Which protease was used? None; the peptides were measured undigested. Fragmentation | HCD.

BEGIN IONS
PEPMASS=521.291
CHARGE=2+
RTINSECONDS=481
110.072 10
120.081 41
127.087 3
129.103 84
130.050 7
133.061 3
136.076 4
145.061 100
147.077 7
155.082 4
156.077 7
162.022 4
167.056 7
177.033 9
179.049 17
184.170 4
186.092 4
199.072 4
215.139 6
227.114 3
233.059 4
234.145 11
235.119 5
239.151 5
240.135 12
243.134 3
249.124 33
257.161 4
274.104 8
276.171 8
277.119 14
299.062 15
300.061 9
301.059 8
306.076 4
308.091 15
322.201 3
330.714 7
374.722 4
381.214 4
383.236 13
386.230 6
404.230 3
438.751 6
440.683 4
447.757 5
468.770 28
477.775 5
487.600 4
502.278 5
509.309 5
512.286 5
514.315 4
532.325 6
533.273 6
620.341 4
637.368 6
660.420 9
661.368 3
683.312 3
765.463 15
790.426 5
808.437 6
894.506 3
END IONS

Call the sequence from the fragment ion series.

With a charge of 2+, the precursor at m/z 521.291 amounts to 1040.567 Da as a neutral molecule.

y ladder (C-terminus first), start = water + proton (19.018):
y2 234.145: +215.127 = possibly K + S (order not shown)
y3 381.214: +147.069 = F
y4 509.309: +128.095 = K
y5 637.368: +128.059 = Q
y6 765.463: +128.095 = K
y7 894.506: +129.043 = E
Going from the last y ion to the whole peptide (MH+): 147.07 = F

Series: b; read from: N-terminus; start: a proton (1.007):
b2 277.119: +276.112 = possibly E + F (order not shown)
b4 533.273: +256.154 = possibly K + Q (order not shown)
b5 661.368: +128.095 = K
b6 808.437: +147.069 = F
MH+ minus water minus the last b ion: 215.13 = possibly K + S (order not shown)

Sequence with mass gaps: FEKQKF(215.127 Da).

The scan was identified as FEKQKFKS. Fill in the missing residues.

215.127: KS, 215.127 by calculation
Its calculated mass is 1040.565 Da, and the precursor gives 1040.567.

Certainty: near certain
Labelled peaks: 120.081: F immonium; 234.145: y2; 249.124: a2; 277.119: b2; 374.722: y6-NH3++; 381.214: y3; 383.236: y6++; 404.230: QKF internal; 438.751: y7-H2O++; 447.757: y7++; 468.770: b7++; 509.309: y4; 512.286: precursor-H2O++; 532.325: KQKF internal; 533.273: b4; 620.341: y5-NH3; 637.368: y5; 661.368: b5; 765.463: y6; 790.426: b6-H2O; 808.437: b6; 894.506: y7